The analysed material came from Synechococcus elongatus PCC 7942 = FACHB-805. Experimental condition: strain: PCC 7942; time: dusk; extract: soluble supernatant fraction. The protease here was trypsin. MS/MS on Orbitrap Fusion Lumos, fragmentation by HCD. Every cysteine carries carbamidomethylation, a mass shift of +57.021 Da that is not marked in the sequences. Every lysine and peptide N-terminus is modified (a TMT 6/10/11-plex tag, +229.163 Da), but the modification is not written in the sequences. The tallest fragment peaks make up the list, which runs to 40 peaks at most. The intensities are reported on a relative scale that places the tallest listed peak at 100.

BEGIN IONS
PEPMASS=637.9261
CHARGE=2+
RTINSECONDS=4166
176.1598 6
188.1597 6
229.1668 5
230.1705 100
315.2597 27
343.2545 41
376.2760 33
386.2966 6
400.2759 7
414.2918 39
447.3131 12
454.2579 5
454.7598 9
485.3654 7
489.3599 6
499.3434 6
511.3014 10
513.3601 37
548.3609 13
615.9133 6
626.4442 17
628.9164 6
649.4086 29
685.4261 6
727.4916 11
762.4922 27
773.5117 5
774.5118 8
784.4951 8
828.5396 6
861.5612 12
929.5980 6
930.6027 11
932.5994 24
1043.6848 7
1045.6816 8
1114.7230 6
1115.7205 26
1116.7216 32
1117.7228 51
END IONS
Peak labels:
mz,ion
376.28,y1
447.31,y2
548.36,y3
649.41,y4
762.49,y5
861.56,y6
932.60,y7
343.25,b1
414.29,b2
513.36,b3
626.44,b4
727.49,b5
828.54,b6
315.26,a1
386.30,a2
485.37,a3
628.92,p-H2O^2+
230.17,intact tag
Putative peptide: LAVITTAK, very high, 99%
Modified residues: only the fixed ones; Calculated monoisotopic mass: 1273.8375 Da; Share of listed intensity explained: 65%; Backbone bonds with an ion: 7 of 7; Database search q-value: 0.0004; Neutral mass: 1273.838 Da; Order taken from the database: none